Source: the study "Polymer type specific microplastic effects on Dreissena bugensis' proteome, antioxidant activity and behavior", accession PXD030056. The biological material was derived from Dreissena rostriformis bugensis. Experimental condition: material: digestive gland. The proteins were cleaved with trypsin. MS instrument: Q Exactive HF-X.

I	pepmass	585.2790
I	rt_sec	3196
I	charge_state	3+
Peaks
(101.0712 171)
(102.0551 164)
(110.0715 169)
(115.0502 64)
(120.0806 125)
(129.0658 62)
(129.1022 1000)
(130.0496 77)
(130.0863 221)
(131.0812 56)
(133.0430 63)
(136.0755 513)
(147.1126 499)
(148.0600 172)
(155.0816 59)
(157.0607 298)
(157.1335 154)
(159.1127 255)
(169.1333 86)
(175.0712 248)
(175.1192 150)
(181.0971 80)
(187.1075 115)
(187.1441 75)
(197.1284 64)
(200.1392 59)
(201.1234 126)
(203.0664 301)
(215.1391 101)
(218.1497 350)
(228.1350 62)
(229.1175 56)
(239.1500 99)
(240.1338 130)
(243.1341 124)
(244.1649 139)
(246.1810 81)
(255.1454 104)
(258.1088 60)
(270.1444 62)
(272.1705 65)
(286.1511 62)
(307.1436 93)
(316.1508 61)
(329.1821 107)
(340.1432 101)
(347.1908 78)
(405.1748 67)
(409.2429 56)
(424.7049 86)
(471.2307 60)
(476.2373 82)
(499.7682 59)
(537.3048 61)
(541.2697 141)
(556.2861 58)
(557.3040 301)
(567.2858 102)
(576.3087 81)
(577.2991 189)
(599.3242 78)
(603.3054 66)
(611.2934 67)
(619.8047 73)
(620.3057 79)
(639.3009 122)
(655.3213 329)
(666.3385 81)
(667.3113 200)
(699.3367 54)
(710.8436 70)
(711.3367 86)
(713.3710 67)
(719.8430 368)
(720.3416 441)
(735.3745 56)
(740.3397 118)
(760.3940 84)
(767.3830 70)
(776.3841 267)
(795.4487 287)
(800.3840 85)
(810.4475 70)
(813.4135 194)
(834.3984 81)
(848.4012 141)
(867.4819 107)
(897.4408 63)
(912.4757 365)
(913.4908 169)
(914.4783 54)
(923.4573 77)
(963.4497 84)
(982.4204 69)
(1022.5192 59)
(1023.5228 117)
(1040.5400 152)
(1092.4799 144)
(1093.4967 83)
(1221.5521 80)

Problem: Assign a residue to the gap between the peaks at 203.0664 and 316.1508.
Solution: Measured gap 113.0844 versus residue mass 113.0841: a match to leucine or isoleucine (L/I).

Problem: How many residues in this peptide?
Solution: Residues: 15.

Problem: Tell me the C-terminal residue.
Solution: K, lysine.

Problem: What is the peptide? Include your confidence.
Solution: SDLEAQRDVTYEEAK
Probability correct: 99%

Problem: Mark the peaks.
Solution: 101.0712 [imm Q] | 102.0551 [imm E] | 129.1022 [y1-H2O] | 130.0863 [y1-NH3] | 136.0755 [imm Y] | 147.1126 [y1] | 175.0712 [a2] | 200.1392 [y2-H2O] | 201.1234 [y2-NH3] | 203.0664 [b2] | 218.1497 [y2] | 316.1508 [b3] | 329.1821 [y3-H2O] | 347.1908 [y3] | 471.2307 [int. AQRD] | 476.2373 [y4] | 611.2934 [y10-NH3^2] | 619.8047 [y10^2] | 620.3057 [y10^2 M+1] | 639.3009 [y5] | 655.3213 [y11^2] | 710.8436 [y12-H2O^2] | 711.3367 [y12-NH3^2] | 719.8430 [y12^2] | 720.3416 [y12^2 M+1] | 740.3397 [y6] | 767.3830 [y13-H2O^2] | 776.3841 [y13^2] | 800.3840 [b7]

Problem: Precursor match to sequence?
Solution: Calculated m/z 585.2795 implies an error of -0.8 ppm.